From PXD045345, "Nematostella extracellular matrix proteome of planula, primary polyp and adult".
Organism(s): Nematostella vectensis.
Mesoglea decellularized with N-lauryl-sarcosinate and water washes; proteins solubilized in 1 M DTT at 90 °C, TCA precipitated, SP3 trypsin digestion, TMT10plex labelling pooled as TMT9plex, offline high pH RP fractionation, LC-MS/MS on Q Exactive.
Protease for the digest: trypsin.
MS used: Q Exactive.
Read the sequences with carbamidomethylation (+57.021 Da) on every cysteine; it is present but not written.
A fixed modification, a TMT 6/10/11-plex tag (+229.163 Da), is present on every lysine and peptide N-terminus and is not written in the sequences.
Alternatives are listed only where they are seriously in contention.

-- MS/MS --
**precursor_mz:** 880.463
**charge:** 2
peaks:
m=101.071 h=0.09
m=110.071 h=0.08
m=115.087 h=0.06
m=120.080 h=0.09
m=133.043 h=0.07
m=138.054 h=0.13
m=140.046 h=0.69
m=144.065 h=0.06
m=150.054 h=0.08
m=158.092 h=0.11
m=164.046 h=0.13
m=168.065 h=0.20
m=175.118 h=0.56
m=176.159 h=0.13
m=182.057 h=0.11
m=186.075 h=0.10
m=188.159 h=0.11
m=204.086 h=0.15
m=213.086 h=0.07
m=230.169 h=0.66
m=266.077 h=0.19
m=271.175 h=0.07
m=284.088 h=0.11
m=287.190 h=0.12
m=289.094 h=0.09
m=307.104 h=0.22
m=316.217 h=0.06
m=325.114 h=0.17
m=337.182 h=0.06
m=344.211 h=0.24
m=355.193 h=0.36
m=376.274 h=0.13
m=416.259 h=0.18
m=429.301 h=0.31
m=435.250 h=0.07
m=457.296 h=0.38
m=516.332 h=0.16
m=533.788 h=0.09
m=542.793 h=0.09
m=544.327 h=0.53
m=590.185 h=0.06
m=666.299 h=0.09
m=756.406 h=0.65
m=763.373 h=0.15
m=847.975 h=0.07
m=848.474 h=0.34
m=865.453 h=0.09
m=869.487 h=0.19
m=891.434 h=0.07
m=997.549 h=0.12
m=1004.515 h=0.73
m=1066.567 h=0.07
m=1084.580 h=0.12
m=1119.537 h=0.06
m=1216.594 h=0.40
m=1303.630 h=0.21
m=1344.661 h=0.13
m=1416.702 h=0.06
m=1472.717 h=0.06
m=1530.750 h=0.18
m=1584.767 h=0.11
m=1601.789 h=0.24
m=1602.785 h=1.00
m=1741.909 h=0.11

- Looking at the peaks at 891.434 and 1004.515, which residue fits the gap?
  Delta = 113.081; match: leucine or isoleucine (L/I) (residue mass 113.084).

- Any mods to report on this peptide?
  Modifications to report: none.

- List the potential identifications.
  GGLSPDLQSMEQIR - 99%

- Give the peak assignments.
  175.118 y1, 416.259 y3, 763.373 y6, 891.434 y7, 1004.515 y8, 1119.537 y9, 1216.594 y10, 1303.630 y11, 1416.702 y12, 287.190 b1, 344.211 b2, 457.296 b3, 544.327 b4, 756.406 b6, 869.487 b7, 997.549 b8, 1084.580 b9, 1344.661 b11, 1472.717 b12, 158.092 y1-NH3, 271.175 y2-NH3, 1066.567 b9-H2O, 316.217 a2, 429.301 a3, 516.332 a4, 213.086 int. PD, 101.071 Imm-Q, 230.169 cleaved tag

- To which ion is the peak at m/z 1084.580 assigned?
  At m/z 1084.580 the ion is b9, which denotes the first 9 residues (GGLSPDLQS), charge 1+.

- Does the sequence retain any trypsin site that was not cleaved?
  It has none.

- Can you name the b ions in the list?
  b1, b2, b3, b4, b6, b7, b8, b9, b11 and b12.

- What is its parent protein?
  Serine/threonine-protein phosphatase (NEMVEDRAFT_v1g240980, A7RVJ0), residues 174 to 187.